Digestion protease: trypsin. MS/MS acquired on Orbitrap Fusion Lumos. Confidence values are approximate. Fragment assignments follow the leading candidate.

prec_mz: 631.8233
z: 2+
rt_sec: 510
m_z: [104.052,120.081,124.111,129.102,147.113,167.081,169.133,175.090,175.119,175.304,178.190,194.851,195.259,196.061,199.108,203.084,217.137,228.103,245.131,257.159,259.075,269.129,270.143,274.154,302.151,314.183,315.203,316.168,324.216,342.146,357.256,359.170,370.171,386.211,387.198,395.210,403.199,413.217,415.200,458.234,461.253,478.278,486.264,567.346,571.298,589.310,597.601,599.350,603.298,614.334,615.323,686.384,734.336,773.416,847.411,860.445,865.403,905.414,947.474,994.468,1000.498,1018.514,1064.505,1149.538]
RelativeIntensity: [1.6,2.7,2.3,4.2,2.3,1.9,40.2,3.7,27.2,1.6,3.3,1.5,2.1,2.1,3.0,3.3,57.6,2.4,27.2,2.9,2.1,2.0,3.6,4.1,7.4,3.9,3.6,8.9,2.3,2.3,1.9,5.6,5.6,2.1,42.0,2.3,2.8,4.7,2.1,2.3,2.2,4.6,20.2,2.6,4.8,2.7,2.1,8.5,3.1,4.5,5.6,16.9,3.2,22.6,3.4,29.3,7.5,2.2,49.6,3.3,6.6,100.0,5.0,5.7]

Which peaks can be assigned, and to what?
175.12 (y1), 387.20 (y3), 486.26 (y4), 599.35 (y5), 686.38 (y6), 773.42 (y7), 860.45 (y8), 947.47 (y9), 1018.51 (y10), 245.13 (b2), 316.17 (b3), 403.20 (b4), 370.17 (y3-17), 1000.50 (y10-18), 217.14 (a2), 175.09 (int. MA-28), 203.08 (int. MA), 104.05 (imm. M)

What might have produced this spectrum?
{"LMASSSSLVPDR": "confident"}

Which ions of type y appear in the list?
y1, y3, y4, y5, y6, y7, y8, y9 and y10.

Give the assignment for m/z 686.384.
m/z 686.384, ion y6, the last 6 residues (SLVPDR), charge 1+.